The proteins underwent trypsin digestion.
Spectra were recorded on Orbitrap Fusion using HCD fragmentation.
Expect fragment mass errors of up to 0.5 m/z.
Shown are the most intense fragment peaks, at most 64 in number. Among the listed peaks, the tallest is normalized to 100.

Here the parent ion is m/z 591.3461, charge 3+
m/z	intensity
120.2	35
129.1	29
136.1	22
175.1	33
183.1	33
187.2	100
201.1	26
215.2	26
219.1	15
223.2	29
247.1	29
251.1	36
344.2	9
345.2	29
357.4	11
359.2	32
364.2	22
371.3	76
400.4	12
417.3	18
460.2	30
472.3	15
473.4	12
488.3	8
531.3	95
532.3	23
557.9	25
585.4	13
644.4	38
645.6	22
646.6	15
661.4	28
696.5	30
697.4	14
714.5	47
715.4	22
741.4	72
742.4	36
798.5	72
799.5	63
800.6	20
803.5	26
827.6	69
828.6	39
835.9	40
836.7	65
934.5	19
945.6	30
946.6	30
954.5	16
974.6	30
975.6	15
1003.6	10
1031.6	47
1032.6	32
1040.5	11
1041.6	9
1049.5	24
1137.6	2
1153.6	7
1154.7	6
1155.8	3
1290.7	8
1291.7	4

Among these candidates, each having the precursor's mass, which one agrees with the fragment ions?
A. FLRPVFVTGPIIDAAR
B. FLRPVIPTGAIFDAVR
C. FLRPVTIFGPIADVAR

The answer is C. Matched b and y ions per candidate: 4 for A, 7 for B and 17 for C.

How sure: 0.99
Interpreted peaks: 120.2 is F immonium, 175.1 is y1, 345.2 is y3, 371.3 is y7^2+, 417.3 is b3, 460.2 is y4, 531.3 is y5, 532.3 is y5 isotope, 644.4 is y6, 696.5 is b6-H2O, 714.5 is b6 or b13^2+, 741.4 is y7, 742.4 is y7 isotope, 798.5 is y8, 827.6 is b7, 828.6 is b7 isotope, 945.6 is y9, 974.6 is b8, 975.6 is b8 isotope, 1031.6 is b9, 1032.6 is b9 isotope